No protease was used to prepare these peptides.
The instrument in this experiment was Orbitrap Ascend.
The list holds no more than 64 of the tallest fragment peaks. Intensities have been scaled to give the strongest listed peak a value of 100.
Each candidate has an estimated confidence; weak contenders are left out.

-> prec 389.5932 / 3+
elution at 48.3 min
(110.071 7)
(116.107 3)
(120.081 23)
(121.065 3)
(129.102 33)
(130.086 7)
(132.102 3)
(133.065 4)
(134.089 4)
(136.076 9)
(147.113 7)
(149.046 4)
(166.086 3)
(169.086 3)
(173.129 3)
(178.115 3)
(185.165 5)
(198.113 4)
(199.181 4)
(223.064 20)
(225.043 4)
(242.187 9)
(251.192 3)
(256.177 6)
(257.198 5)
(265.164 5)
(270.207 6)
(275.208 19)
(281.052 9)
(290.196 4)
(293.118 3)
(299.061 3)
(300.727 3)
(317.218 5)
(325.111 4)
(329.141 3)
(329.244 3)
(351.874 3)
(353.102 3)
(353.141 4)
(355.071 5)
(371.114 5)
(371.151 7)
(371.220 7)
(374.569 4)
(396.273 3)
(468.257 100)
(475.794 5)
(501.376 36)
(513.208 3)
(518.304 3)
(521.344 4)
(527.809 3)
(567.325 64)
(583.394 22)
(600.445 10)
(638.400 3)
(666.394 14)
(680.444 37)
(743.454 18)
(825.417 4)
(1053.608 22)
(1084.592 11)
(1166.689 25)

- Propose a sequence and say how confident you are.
  RVPDVVLIKK
Match confidence: 0.99

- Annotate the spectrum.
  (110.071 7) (unknown)
(116.107 3) (unknown)
(120.081 23) (b2-NH3 2+)
(121.065 3) (unknown)
(129.102 33) (y1-H2O)
(130.086 7) (y1-NH3)
(132.102 3) (unknown)
(133.065 4) (unknown)
(134.089 4) (unknown)
(136.076 9) (unknown)
(147.113 7) (y1)
(149.046 4) (unknown)
(166.086 3) (unknown)
(169.086 3) (unknown)
(173.129 3) (unknown)
(178.115 3) (unknown)
(185.165 5) (unknown)
(198.113 4) (unknown)
(199.181 4) (unknown)
(223.064 20) (unknown)
(225.043 4) (unknown)
(242.187 9) (int IK)
(251.192 3) (y4 2+)
(256.177 6) (b2)
(257.198 5) (y2-H2O)
(265.164 5) (unknown)
(270.207 6) (unknown)
(275.208 19) (y2)
(281.052 9) (unknown)
(290.196 4) (unknown)
(293.118 3) (unknown)
(299.061 3) (unknown)
(300.727 3) (y5 2+)
(317.218 5) (unknown)
(325.111 4) (unknown)
(329.141 3) (unknown)
(329.244 3) (unknown)
(351.874 3) (unknown)
(353.102 3) (unknown)
(353.141 4) (unknown)
(355.071 5) (unknown)
(371.114 5) (unknown)
(371.151 7) (unknown)
(371.220 7) (unknown)
(374.569 4) (unknown)
(396.273 3) (unknown)
(468.257 100) (b4)
(475.794 5) (unknown)
(501.376 36) (y4)
(513.208 3) (unknown)
(518.304 3) (unknown)
(521.344 4) (unknown)
(527.809 3) (unknown)
(567.325 64) (b5)
(583.394 22) (unknown)
(600.445 10) (y5)
(638.400 3) (a6)
(666.394 14) (b6)
(680.444 37) (unknown)
(743.454 18) (unknown)
(825.417 4) (unknown)
(1053.608 22) (unknown)
(1084.592 11) (unknown)
(1166.689 25) (unknown)

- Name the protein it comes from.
  60S ribosomal export protein NMD3 (NMD3, Q96D46), residues 397 to 406.

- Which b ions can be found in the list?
  b2, b4, b5 and b6.

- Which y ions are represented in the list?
  y1, y2, y4 and y5.

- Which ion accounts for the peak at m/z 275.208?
  The m/z 275.208 peak is y2, meaning the last 2 residues (KK), charge 1+.